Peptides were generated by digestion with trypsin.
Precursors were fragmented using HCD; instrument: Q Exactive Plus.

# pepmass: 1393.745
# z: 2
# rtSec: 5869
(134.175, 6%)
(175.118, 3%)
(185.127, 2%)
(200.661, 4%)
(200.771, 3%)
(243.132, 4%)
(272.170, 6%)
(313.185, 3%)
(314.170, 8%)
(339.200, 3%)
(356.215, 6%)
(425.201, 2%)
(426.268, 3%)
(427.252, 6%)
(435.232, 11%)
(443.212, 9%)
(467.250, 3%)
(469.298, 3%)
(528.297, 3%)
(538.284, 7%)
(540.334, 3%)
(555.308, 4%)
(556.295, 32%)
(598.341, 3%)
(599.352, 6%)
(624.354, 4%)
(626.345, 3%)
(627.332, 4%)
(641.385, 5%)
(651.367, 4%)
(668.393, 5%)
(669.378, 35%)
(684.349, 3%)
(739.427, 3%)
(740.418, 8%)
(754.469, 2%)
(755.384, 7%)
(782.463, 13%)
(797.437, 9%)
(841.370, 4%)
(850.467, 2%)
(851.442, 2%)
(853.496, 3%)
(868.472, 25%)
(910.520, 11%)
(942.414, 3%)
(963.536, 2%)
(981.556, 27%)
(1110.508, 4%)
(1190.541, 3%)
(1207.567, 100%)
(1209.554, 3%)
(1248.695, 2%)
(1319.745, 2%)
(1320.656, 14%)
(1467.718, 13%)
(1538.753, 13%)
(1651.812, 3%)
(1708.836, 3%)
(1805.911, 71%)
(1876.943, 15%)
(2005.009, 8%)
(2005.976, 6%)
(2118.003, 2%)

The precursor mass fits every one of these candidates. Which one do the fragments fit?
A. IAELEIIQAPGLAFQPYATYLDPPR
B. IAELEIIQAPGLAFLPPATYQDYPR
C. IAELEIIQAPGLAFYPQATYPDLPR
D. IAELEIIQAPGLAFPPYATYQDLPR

B, namely IAELEIIQAPGLAFLPPATYQDYPR. Count the b and y ions that match: 19 for A, 21 for B, 19 for C and 19 for D.

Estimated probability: 99%
Explained peaks:
  175.118 y1
  185.127 b2
  243.132 internal-EL
  272.170 y2
  313.185 internal-IQA
  314.170 b3
  339.200 internal-APGL
  356.215 internal-LEI
  426.268 internal-IIQA
  427.252 b4
  435.232 y3
  443.212 internal-AELE
  469.298 internal-LEII
  528.297 a5
  538.284 b5-H2O
  556.295 b5
  599.352 internal-PGLAFL
  641.385 a6
  651.367 b6-H2O
  669.378 b6
  754.469 a7
  782.463 b7
  841.370 y6
  910.520 b8
  963.536 b9-H2O
  981.556 b9
  1110.508 y9
  1190.541 y10-NH3
  1207.567 y10
  1319.745 b13
  1320.656 y11
  1467.718 y12
  1538.753 y13
  1805.911 y16
  1876.943 y17
  2005.009 y18